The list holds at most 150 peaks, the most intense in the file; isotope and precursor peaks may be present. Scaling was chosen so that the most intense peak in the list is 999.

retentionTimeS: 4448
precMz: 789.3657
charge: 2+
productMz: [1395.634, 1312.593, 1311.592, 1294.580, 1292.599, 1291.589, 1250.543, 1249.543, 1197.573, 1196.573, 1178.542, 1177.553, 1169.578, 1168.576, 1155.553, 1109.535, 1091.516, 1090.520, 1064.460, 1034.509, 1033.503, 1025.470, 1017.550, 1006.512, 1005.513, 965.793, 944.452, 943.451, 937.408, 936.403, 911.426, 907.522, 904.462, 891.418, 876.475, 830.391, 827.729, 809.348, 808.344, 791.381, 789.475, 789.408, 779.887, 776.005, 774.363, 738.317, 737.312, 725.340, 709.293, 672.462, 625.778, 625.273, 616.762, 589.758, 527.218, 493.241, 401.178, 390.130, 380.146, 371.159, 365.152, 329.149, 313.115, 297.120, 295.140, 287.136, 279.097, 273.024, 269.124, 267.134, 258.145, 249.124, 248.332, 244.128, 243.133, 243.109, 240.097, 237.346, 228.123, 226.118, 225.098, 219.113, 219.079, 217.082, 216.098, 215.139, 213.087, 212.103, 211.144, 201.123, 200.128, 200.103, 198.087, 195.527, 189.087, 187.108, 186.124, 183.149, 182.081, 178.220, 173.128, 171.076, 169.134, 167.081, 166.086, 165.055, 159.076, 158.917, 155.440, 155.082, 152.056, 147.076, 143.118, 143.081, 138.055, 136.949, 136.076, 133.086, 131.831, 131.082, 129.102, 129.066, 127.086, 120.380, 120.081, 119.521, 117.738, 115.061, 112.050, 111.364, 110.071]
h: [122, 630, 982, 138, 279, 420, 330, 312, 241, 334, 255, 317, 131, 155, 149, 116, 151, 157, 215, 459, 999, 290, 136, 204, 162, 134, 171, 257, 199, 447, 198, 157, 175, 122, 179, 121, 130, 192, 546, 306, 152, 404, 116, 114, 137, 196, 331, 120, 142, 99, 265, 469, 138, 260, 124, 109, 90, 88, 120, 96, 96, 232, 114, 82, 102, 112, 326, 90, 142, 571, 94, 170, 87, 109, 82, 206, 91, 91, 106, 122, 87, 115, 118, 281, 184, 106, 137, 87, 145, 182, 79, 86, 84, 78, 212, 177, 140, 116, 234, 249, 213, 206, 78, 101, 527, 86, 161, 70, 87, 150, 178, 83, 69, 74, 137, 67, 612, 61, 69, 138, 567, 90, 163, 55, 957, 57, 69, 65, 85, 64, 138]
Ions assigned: 166.086 y1, 267.134 y2, 943.451 y7, 1090.520 y8, 1177.553 y9, 1291.589 y10, 159.076 b2, 287.136 b3, 401.178 b4, 791.381 b7, 904.462 b8, 1033.503 b9, 1196.573 b10, 1311.592 b11, 249.124 y2-H2O, 527.218 y4-H2O, 269.124 b3-H2O, 1294.580 b11-NH3, 131.082 a2, 1005.513 a9, 1168.576 a10, 380.146 internal YDT, 120.081 imm. F, 136.076 imm. Y, 944.452 y7 isotope, 1006.512 a9 isotope, 1034.509 b9 isotope, 1091.516 y8 isotope, 1169.578 a10 isotope, 1197.573 b10 isotope, 1292.599 y10 isotope, 1312.593 b11 isotope
Proposed peptide: ASQNSFRIEYDTF
Assignment confidence: 99%
Competing matches: none
PTMs: none
Formula: C70H100N18O24
Error: +0.7 ppm
Explained intensity: 40%
Observed mass: 1576.717 Da
Residues the ladder does not order: A1-S2

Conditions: The sample was taken from Homo sapiens. Experimental condition: extract: HLA-I bound peptides (immunoprecipitation). No protease was used to prepare these peptides. MS instrument: Orbitrap Fusion Lumos | fragmentation: HCD.